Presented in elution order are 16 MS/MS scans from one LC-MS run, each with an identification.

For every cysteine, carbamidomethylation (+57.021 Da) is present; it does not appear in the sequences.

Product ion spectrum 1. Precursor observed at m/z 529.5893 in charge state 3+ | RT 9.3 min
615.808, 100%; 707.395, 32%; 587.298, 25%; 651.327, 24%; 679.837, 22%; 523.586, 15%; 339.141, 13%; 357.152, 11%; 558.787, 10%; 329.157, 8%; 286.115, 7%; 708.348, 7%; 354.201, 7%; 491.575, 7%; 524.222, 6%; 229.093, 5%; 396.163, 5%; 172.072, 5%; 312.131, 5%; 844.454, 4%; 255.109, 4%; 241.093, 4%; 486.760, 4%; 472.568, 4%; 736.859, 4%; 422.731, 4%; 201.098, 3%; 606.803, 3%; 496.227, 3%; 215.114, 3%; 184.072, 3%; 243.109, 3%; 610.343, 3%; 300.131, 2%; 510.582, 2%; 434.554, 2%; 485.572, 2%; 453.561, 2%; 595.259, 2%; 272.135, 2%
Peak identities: 610.343 y6, 707.395 y7 +P, 354.201 y7^2, 844.454 y8 +H, 422.731 y8^2, 486.760 y10^2 +GA, 558.787 y12^2 +GS, 587.298 y13^2 +G, 615.808 y14^2 +G, 651.327 y15^2 +A, 679.837 y16^2 +G, 708.348 y17^2 +G, 472.568 y17^3, 736.859 y18^2 +G, 491.575 y18^3, 510.582 y19^3 +G, 172.072 b3 +GGG, 229.093 b4 +G, 286.115 b5 +G, 357.152 b6 +A, 606.803 y14-H2O^2, 339.141 b6-H2O, 396.163 b7-H2O, 201.098 a4, 329.157 a6, 523.586 p-H2O^3, 243.109 int(GGGA)
Match: GGGGGAGGGSGAHPGAHVAR - 99%
Protein: Uncharacterized protein (CHLRE_15g639100v5, A0A2K3CWR1)

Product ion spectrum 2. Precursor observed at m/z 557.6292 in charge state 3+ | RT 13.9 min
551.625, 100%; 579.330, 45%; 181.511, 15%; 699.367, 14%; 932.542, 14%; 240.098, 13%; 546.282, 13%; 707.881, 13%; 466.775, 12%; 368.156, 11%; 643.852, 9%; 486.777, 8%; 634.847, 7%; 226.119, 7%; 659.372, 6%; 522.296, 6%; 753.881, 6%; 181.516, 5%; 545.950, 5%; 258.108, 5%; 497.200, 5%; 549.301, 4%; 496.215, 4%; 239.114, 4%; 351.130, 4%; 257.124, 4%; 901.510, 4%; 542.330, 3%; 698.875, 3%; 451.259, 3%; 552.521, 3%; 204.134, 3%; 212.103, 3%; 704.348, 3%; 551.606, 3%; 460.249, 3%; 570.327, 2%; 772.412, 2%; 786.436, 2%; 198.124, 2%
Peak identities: 542.330 y5, 932.542 y8 +PHR, 466.775 y8^2, 579.330 y10^2 +PQ, 643.852 y11^2 +E, 707.881 y12^2 +Q, 257.124 b2 +QQ, 522.296 y9-NH3^2, 634.847 y11-H2O^2, 698.875 y12-H2O^2, 699.367 y12-NH3^2, 239.114 b2-H2O, 240.098 b2-NH3, 368.156 b3-NH3, 496.215 b4-H2O, 497.200 b4-NH3, 704.348 b12-H2O^2, 753.881 b13-H2O^2, 551.625 p-H2O^3, 198.124 int(PQ-CO), 226.119 int(PQ), 258.108 int(QE)
Match: QQQEPQPHRPQAVK - 90%
Protein: Uncharacterized protein (CHLRE_16g669900v5, A8JB52)

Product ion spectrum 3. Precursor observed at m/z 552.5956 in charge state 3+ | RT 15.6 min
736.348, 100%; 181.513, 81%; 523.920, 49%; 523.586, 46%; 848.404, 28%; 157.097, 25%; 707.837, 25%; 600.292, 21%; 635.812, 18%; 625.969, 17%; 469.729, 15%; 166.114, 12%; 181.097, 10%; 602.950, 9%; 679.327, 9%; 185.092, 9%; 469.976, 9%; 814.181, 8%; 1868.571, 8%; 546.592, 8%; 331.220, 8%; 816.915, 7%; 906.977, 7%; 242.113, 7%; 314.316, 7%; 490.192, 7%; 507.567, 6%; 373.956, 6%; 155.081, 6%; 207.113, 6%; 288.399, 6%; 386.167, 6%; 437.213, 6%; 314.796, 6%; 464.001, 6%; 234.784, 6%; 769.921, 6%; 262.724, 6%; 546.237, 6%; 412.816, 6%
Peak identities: 331.220 y2 +RR, 166.114 y2^2, 600.292 y11^2, 635.812 y12^2 +A, 679.327 y13^2 +S, 707.837 y14^2 +G, 736.348 y15^2 +G, 523.586 y16^3 +P, 185.092 b2 +SP, 242.113 b3 +G, 386.167 b5 +GS, 157.097 a2, 546.592 p-H2O^3, 523.920 y16^3 isotope
Match: SPGGSAGEAQPSSPDRR - 90%
Protein: UDENN domain-containing protein (CHLRE_07g352900v5, A0A2K3DLG7)

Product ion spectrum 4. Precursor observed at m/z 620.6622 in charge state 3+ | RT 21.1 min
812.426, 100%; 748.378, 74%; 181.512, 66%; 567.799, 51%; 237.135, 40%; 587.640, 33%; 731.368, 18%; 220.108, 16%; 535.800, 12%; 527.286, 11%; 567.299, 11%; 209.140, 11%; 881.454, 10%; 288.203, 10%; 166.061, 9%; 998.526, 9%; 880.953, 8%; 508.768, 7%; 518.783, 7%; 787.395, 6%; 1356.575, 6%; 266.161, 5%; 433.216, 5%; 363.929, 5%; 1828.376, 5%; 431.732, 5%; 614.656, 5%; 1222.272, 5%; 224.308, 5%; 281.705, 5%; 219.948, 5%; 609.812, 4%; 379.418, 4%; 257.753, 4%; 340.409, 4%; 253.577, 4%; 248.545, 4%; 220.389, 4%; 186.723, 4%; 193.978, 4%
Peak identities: 288.203 y2 +IR, 731.368 y6, 998.526 y9 +GPI, 748.378 y13^2, 812.426 y14^2 +K, 880.953 y15^2 +H, 587.640 y15^3, 237.135 b2 +VH, 431.732 b7^2, 508.768 b9^2 +GP, 209.140 a2, 614.656 p-H2O^3, 266.161 int(HK), 881.454 y15^2 isotope
Match: VHKPRDEGPIAENEIR - 90%
Protein: DNA/RNA-binding protein Alba-like domain-containing protein (CHLRE_09g409500v5, A0A2K3DFH7)

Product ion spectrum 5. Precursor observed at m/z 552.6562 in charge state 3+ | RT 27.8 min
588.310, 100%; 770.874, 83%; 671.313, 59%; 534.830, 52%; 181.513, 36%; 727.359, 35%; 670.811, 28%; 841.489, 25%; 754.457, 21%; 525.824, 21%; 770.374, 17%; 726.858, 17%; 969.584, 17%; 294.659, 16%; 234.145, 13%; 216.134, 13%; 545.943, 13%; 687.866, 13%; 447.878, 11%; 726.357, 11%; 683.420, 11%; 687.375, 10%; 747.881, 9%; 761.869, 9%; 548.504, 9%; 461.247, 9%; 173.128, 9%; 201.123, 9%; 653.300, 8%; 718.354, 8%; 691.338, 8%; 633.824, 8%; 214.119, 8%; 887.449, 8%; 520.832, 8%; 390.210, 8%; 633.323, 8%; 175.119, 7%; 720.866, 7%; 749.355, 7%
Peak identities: 175.119 y1 +R, 588.310 y6, 294.659 y6^2, 687.375 y7 +V, 683.420 b6, 754.457 b7 +A, 841.489 b8 +S, 969.584 b9 +K, 534.830 b10^2 +V, 525.824 b10-H2O^2
Match: RIVNSLASKVPAASSR - 90%
Protein: EF-hand domain-containing protein (CHLRE_01g055428v5, A0A2K3E8C8)

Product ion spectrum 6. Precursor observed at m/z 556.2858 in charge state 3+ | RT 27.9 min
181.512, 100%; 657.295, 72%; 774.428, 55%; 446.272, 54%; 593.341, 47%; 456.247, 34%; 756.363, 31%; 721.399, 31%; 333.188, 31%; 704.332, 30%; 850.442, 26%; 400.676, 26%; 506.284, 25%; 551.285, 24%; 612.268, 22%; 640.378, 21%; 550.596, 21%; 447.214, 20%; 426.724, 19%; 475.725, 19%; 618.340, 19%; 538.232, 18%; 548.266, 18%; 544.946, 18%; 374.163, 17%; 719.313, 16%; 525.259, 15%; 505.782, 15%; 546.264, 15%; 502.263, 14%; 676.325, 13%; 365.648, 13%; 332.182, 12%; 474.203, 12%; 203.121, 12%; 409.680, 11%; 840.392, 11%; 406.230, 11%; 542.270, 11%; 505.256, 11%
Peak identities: 505.256 y4, 618.340 y5 +I, 774.428 y7 +GV, 456.247 y8^2 +H, 505.782 y9^2 +V, 542.270 b6, 657.295 b7 +D, 756.363 b8 +V, 447.214 b9^2 +H, 475.725 b10^2 +G, 525.259 b11^2 +V
Match: RGAGAEDVHGVIVCAR - 90%
Protein: Uncharacterized protein (CHLRE_06g278261v5, A8J8V1)

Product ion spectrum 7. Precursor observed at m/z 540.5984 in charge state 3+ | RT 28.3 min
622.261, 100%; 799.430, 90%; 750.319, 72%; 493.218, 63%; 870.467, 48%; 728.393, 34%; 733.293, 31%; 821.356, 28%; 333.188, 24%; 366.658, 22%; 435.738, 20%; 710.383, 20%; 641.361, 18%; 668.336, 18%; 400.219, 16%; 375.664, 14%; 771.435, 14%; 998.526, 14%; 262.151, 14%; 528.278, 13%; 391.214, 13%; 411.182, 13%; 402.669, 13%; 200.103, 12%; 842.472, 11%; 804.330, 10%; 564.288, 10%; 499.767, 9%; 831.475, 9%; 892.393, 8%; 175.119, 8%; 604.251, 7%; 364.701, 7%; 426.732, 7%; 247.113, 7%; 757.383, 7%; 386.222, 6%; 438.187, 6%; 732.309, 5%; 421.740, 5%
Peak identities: 175.119 y1 +R, 262.151 y2 +S, 333.188 y3 +A, 493.218 y4 +C, 247.113 y4^2, 622.261 y5 +E, 750.319 y6 +Q, 375.664 y6^2, 821.356 y7 +A, 411.182 y7^2, 892.393 y8 +A, 528.278 b4, 641.361 b5 +L, 728.393 b6 +S, 364.701 b6^2, 799.430 b7 +A, 400.219 b7^2, 870.467 b8 +A, 435.738 b8^2, 998.526 b9 +Q, 499.767 b9^2, 564.288 b10^2 +E, 604.251 y5-H2O, 732.309 y6-H2O, 733.293 y6-NH3, 366.658 y6-H2O^2, 804.330 y7-NH3, 402.669 y7-NH3^2, 438.187 y8-NH3^2, 710.383 b6-H2O, 391.214 b7-H2O^2, 426.732 b8-H2O^2, 771.435 a7, 842.472 a8, 200.103 int(AQ)
Match: LREELSAAQECASR - 99%
Protein: Uncharacterized protein (CHLRE_16g654800v5, A0A2K3CT47)

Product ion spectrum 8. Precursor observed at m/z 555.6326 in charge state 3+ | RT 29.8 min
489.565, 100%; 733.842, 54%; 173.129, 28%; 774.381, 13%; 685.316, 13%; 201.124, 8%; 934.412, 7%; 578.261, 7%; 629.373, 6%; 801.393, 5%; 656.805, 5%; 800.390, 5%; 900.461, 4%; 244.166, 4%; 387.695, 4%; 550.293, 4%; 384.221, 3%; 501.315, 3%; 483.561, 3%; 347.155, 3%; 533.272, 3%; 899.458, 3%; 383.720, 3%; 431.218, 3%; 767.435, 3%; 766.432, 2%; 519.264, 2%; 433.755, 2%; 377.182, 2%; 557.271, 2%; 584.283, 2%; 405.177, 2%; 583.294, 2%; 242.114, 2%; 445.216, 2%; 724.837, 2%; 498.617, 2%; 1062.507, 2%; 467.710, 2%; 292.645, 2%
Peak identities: 501.315 y4, 629.373 y5 +Q, 766.432 y6 +H, 383.720 y6^2, 800.390 b7, 899.458 b8 +V
Match: GDRLQTEVHQVNIR - 90%
Protein: Intraflagellar transport protein 25 (IFT25, B8LIX8)
Further peaks fit a co-eluting peptide: SLPGSYKCPVCSSPK, 3+, precursor 556.27. Ions: 201.124 b2, 244.166 y2, 578.261 y5, 774.381 y7, 934.412 y8, 1062.507 y9

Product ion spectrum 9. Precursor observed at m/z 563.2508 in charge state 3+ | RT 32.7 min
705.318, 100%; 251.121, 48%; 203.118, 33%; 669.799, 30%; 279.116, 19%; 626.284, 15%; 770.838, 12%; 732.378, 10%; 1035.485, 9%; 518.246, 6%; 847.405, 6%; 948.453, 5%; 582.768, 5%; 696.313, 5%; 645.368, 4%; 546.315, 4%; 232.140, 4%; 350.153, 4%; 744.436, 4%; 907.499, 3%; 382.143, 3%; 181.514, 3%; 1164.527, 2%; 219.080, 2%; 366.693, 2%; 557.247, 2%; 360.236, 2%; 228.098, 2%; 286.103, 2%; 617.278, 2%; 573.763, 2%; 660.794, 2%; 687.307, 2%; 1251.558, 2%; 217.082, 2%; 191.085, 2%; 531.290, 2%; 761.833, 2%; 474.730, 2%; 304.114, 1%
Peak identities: 232.140 y2 +GR, 360.236 y3 +K, 546.315 y4 +W, 732.378 y6 +GE, 366.693 y6^2, 847.405 y7 +D, 948.453 y8 +T, 474.730 y8^2, 1035.485 y9 +S, 518.246 y9^2, 1164.527 y10 +E, 582.768 y10^2, 1251.558 y11 +S, 626.284 y11^2, 669.799 y12^2 +S, 705.318 y13^2 +A, 770.838 y14^2 +M, 279.116 b2 +FM, 350.153 b3 +A, 573.763 y10-H2O^2, 617.278 y11-H2O^2, 660.794 y12-H2O^2, 696.313 y13-H2O^2, 761.833 y14-H2O^2, 251.121 a2, 557.247 p-H2O^3, 217.082 int(SE), 286.103 int(SSE-H2O), 304.114 int(SSE)
Match: FMASSESTDGEWKGR - 99%
Protein: Ion transport domain-containing protein (CHLRE_16g655950v5, A0A2K3CT75)

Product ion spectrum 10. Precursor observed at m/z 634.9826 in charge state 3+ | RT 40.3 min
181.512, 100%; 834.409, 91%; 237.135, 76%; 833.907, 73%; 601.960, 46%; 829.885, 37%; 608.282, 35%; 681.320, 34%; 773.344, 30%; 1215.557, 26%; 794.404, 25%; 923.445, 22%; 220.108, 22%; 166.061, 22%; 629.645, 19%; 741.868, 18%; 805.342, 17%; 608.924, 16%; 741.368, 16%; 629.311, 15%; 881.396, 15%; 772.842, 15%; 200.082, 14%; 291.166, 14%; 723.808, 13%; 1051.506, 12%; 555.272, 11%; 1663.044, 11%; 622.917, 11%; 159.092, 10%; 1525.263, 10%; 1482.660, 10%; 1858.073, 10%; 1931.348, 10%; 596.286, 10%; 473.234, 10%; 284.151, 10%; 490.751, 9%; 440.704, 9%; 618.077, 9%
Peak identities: 291.166 y3 +SGK, 681.320 y6 +NEF, 794.404 y7 +I, 923.445 y8 +E, 1051.506 y9 +Q, 833.907 y14^2, 601.960 y15^3 +H, 237.135 b2 +VH, 490.751 b8^2, 555.272 b9^2 +E, 629.311 p-NH3^3, 159.092 W immonium, 629.645 p-NH3^3 isotope, 834.409 y14^2 isotope
Match: VHWSKDVQEINEFSGK - 90%
Protein: Flagellar-associated protein (CHLRE_02g095110v5, A8JEJ6)

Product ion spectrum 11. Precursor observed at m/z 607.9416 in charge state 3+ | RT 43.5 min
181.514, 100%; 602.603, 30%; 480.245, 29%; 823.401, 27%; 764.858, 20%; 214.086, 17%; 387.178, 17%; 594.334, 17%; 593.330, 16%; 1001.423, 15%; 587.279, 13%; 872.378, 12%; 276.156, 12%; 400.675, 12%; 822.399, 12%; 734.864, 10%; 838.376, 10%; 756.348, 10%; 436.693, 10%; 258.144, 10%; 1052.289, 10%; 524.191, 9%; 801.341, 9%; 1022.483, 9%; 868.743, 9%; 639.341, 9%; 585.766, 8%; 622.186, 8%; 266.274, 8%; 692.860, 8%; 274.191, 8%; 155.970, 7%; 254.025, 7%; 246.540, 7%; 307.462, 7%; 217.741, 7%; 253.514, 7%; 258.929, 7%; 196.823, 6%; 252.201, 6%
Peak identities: 276.156 y2 +EK, 480.245 y4 +GF, 593.330 y5 +L, 822.399 y7 +ND, 1022.483 y9 +AE, 400.675 b6^2, 258.144 y2-H2O
Match: FM[Oxidation]DRYAAENDLGFEK - 90%
Protein: Photosystem II reaction center Psb28 protein (CHLRE_10g440450v5, A8III5)

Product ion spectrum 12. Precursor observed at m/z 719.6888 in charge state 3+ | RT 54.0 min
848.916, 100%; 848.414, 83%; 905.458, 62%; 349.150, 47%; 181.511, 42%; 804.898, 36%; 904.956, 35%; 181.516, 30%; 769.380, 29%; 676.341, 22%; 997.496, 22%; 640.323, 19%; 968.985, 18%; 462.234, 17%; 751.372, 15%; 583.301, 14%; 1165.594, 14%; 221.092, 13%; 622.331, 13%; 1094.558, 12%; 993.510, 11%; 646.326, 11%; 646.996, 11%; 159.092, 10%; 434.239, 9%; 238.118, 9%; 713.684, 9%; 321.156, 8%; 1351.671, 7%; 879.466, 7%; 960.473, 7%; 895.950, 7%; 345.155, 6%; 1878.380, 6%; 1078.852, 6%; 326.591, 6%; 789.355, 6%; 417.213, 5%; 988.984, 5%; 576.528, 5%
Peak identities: 622.331 y5, 751.372 y6 +E, 879.466 y7 +K, 993.510 y8 +N, 1094.558 y9 +T, 1165.594 y10 +A, 583.301 y10^2, 1351.671 y11 +W, 676.341 y11^2, 769.380 y12^2 +W, 804.898 y13^2 +A, 848.414 y14^2 +S, 904.956 y15^2 +L, 968.985 y16^2 +Q, 646.326 y16^3, 997.496 y17^2 +G, 221.092 b2 +YG, 349.150 b3 +Q, 462.234 b4 +L, 895.950 y15-H2O^2, 960.473 y16-NH3^2, 988.984 y17-NH3^2, 789.355 b7-NH3, 321.156 a3, 434.239 a4, 713.684 p-H2O^3, 345.155 int(SAW), 159.092 W immonium, 848.916 y14^2 isotope, 905.458 y15^2 isotope
Match: YGQLSAWWATNKEGYVQR - 99%
Protein: Uncharacterized protein (CHLRE_02g091900v5, A0A2K3E1D8)

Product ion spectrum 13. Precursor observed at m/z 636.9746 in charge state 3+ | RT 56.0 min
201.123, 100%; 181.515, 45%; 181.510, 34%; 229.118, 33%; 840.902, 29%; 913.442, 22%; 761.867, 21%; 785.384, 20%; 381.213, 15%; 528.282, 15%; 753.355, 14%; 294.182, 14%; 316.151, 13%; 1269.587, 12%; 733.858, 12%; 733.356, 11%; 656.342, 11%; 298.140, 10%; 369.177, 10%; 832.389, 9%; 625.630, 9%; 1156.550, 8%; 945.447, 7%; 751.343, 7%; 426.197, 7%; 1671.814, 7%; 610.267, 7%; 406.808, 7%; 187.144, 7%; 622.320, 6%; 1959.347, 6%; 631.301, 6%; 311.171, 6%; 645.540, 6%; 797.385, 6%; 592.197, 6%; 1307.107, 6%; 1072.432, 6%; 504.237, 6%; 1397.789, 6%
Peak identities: 294.182 y2 +FK, 381.213 y3 +S, 528.282 y4 +F, 656.342 y5 +Q, 785.384 y6 +E, 913.442 y7 +Q, 1269.587 y10 +NNQ, 733.356 y12^2 +PV, 761.867 y13^2 +G, 797.385 y14^2 +A, 840.902 y15^2 +S, 229.118 b2 +DL, 316.151 b3 +S, 753.355 y13-NH3^2, 832.389 y15-NH3^2, 298.140 b3-H2O, 369.177 b4-H2O, 426.197 b5-H2O, 622.320 b7-H2O, 201.123 a2, 631.301 p-NH3^3, 311.171 int(PVN), 733.858 y12^2 isotope
Match: DLSAGPVNNQQEQFSFK - 99%

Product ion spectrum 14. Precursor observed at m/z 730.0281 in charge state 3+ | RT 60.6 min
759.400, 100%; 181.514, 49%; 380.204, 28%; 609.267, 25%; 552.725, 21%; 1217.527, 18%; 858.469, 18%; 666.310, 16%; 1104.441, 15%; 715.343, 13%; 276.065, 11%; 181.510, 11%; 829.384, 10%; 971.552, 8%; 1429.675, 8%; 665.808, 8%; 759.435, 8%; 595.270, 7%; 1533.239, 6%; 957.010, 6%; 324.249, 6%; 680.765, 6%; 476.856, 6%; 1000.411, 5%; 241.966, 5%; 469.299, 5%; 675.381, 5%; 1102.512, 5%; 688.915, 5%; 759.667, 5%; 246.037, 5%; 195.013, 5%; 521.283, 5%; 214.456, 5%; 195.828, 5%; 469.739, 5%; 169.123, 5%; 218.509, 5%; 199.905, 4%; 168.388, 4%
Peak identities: 759.400 y7, 380.204 y7^2, 858.469 y8 +V, 971.552 y9 +I, 957.010 y17^2, 276.065 b2 +CD, 1104.441 b9, 552.725 b9^2, 1217.527 b10 +I, 609.267 b10^2, 665.808 b11^2 +I, 1429.675 b12 +V, 715.343 b12^2
Match: CDPDRPFSEIIVPTADTVR - 90%
Protein: Uncharacterized protein (CHLRE_09g392282v5, A0A2K3DE97)

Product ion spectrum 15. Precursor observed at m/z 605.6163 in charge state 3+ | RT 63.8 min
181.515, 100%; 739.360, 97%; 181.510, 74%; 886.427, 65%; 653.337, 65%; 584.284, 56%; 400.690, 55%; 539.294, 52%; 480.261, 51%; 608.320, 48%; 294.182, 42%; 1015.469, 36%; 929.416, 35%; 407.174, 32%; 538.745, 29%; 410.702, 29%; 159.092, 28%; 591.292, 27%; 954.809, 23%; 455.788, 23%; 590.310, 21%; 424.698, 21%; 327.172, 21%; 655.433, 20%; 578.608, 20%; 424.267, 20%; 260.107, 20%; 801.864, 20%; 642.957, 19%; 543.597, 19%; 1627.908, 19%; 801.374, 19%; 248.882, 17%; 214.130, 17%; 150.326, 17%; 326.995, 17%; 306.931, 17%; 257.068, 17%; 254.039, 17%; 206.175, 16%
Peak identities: 294.182 y2 +FK, 480.261 y3 +W, 608.320 y4 +Q, 739.360 y5 +M, 886.427 y6 +F, 1015.469 y7 +E, 214.130 b2 +GR, 424.267 b4 +PL, 539.294 b5 +D, 653.337 b6 +N, 327.172 b6^2, 400.690 b7^2 +M[Oxidation], 929.416 b8 +E, 538.745 b9^2 +F, 590.310 y4-H2O, 591.292 y4-NH3, 584.284 p-CH4SO^3, 260.107 int(MQ), 407.174 int(FMQ), 159.092 W immonium
Match: GRPLDNM[Oxidation]EFMQWFK - 99%
Protein: Microtubule-associated protein EB1 (CHLRE_17g741200v5, Q84TR5)

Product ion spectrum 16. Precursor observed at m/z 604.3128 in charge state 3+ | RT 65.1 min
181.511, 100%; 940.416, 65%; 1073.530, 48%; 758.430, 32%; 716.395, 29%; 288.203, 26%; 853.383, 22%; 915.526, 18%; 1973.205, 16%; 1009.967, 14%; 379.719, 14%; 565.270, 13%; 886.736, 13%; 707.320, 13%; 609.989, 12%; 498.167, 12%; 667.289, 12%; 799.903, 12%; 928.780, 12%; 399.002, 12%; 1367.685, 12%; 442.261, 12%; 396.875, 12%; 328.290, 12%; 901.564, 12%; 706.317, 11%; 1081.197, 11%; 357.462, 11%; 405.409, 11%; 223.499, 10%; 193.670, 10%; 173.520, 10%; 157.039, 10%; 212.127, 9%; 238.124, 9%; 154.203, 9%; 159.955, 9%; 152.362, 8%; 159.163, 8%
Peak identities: 706.317 y5, 853.383 y6 +F, 940.416 y7 +S, 758.430 b6, 379.719 b6^2
Match: RLFINNLSFDTEWR - 90%
Protein: RRM domain-containing protein (CHLRE_17g725301v5, A0A2K3CQK5)

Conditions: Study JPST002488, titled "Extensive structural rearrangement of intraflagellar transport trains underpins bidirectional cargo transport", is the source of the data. Sample from Chlamydomonas reinhardtii. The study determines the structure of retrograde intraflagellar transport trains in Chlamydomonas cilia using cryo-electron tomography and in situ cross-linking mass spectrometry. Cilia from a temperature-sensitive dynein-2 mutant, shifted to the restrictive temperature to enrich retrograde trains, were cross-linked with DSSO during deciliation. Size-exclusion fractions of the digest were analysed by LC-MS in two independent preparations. Experimental condition: strain: CC-4422 (dhc1b-3, mt+); genotype: dhc1b-3 temperature-sensitive dynein-2 heavy chain mutant; material: cilia; treatment: 34 °C for 10 hours, in situ DSSO cross-linking; medium: Tris-acetate-phosphate (TAP); extract: DSSO cross-linked peptides, size exclusion chromatography fraction; fraction: SEC B12. Peptides were generated by digestion with trypsin. Spectra from Orbitrap Eclipse.